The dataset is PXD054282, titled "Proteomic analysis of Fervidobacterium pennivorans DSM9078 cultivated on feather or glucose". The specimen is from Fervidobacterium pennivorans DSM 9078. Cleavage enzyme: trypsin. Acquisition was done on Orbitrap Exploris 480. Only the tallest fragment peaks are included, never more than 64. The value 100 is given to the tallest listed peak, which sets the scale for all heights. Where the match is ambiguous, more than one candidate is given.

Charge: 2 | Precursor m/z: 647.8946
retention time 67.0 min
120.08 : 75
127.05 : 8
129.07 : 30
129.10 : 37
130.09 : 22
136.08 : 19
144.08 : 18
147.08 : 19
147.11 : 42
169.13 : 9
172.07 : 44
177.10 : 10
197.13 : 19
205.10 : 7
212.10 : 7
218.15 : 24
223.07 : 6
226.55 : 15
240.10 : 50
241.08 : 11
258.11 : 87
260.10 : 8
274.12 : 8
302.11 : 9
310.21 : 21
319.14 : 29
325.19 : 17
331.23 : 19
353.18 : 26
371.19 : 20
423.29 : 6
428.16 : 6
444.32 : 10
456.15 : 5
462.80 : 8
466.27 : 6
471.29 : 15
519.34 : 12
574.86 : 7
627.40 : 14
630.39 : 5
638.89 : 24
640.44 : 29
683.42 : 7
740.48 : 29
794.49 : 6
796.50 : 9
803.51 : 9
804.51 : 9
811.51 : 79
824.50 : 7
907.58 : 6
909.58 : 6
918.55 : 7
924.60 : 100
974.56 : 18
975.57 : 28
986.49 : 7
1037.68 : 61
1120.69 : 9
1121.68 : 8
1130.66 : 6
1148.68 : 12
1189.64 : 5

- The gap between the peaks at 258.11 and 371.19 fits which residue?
  A residue mass of 113.08, that of leucine or isoleucine (L/I), matches the observed gap of 113.08.

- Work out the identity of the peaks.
  147.11: y1 +K
471.29: y5
740.48: y7 +LR
811.51: y8 +A
924.60: y9 +L
462.80: y9 2+
1037.68: y10 +I
519.34: y10 2+
258.11: b2 +EQ
371.19: b3 +I
824.50: b7
1148.68: b11
129.10: y1-H2O
130.09: y1-NH3
794.49: y8-NH3
907.58: y9-NH3
574.86: y11-NH3 2+
240.10: b2-H2O
241.08: b2-NH3
353.18: b3-H2O
466.27: b4-H2O
975.57: b9-NH3
1130.66: b11-H2O
796.50: a7
638.89: p-H2O 2+
129.07: int AG
325.19: int PAGV

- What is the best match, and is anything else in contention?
  EQILALRPAGVK
Certainty: 99%
Other contenders: n/a

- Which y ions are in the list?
  y1, y5, y7, y8, y9 and y10.

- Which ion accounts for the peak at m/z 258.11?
  It is b2 at m/z 258.11: the first 2 residues (EQ), charge 1+.